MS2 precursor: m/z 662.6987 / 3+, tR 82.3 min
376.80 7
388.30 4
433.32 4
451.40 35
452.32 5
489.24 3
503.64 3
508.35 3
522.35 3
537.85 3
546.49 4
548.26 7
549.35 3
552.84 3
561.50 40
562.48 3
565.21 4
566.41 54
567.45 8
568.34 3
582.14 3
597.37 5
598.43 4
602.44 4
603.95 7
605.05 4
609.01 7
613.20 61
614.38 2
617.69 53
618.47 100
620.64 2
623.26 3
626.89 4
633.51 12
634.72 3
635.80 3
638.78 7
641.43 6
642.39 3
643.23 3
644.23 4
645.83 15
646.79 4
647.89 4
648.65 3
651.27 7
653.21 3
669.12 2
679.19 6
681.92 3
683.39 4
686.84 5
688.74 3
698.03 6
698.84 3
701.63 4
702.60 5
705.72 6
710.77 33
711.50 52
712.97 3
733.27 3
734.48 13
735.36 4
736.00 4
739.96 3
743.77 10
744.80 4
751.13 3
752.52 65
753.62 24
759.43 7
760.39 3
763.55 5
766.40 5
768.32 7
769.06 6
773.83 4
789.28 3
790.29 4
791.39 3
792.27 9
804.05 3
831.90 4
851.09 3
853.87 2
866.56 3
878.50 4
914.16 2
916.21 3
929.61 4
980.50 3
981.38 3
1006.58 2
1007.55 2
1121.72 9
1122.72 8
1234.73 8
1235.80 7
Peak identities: 451.40: y1; 452.32: y1 iso1; 561.50: b8(2+); 566.41: y2; 567.45: y2 iso1; 617.69: b9(2+); 633.51: b3; 710.77: b10(2+); 752.52: y3; 753.62: y3 iso1; 878.50: b6; 1006.58: b7; 1121.72: b8; 1122.72: b8 iso1; 1234.73: b9; 1235.80: b9 iso1
Proposed sequence: [+304.2071]-TNITGSQDIWDK[+304.2071]
Match probability: 99%
Close rivals: none
Modifications: a TMTpro tag on the N-terminus and a TMTpro tag on K12
Formula: C75[13C]14H142N18[15N]4O28
Mass error: +1.4 ppm
Intensity explained: 40%
Cleavages seen: 7 of 11
Protein's organism: Mus musculus
Stretches of unproven order: T1-I3, T4-S6

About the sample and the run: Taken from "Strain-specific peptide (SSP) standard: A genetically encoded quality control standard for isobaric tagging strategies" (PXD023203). This sample is of Mus musculus origin. The protease used was trypsin. Fragment spectra were generated by CID and measured on Orbitrap Eclipse. MS2 resolution: low (0.5 m/z tolerance).